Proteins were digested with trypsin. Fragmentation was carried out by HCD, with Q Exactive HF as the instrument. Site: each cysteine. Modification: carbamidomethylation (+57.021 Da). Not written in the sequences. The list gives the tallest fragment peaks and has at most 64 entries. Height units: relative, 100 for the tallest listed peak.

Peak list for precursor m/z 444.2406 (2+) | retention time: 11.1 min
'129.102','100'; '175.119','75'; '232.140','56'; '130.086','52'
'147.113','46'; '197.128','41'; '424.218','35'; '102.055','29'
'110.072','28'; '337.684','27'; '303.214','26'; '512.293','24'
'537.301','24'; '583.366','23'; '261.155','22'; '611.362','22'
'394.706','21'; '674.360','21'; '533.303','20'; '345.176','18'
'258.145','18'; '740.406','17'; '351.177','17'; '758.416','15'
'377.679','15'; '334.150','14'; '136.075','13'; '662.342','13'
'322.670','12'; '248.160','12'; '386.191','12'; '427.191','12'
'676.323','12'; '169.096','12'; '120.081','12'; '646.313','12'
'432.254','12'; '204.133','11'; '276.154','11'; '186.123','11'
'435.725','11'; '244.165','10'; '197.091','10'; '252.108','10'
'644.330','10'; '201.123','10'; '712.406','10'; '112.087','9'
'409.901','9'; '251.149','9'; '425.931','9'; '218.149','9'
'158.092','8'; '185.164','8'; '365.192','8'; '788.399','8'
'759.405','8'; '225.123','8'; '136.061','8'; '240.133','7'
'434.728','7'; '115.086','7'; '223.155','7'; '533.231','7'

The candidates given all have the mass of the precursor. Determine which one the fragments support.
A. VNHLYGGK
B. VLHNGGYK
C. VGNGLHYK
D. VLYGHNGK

VNHLYGGK, labeled A.

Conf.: 99%
Marked peaks:
mz,ion
147.11,y1
204.13,y2
261.16,y3
424.22,y4
537.30,y5
674.36,y6
337.68,y6++
788.40,y7
394.71,y7++
351.18,b3
129.10,y1-H2O
130.09,y1-NH3
386.19,y7-NH3++
197.09,b2-NH3
334.15,b3-NH3
186.12,a2
435.73,p-NH3++
365.19,internal NHL
110.07,immonium H
136.08,immonium Y